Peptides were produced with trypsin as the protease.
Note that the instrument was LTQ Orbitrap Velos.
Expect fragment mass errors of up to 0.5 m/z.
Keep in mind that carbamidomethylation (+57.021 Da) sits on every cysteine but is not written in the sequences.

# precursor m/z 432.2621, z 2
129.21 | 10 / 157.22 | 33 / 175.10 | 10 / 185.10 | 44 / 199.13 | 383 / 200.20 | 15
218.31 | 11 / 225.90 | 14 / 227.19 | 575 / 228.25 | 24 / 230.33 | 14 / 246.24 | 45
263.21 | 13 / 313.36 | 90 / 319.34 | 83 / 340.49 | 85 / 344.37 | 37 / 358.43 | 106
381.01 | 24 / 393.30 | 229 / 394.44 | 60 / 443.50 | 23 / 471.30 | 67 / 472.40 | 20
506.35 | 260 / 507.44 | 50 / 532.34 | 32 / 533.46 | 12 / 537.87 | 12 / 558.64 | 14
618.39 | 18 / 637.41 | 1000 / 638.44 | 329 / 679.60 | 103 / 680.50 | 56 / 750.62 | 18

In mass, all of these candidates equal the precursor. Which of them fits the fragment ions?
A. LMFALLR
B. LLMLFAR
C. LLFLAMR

B fits best. In terms of matched b and y ions, the counts are 3 for A, 11 for B and 6 for C.

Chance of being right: 99%
What each peak is: y1-H2O at 157.22, a2 at 199.13, b2 at 227.19, y2 at 246.24, y5++ at 319.34, b3 at 358.43, y3 at 393.30, y3 M+1 at 394.44, b4 at 471.30, b4 M+1 at 472.40, y4 at 506.35, y4 M+1 at 507.44, b5 at 618.39, y5 at 637.41, y5 M+1 at 638.44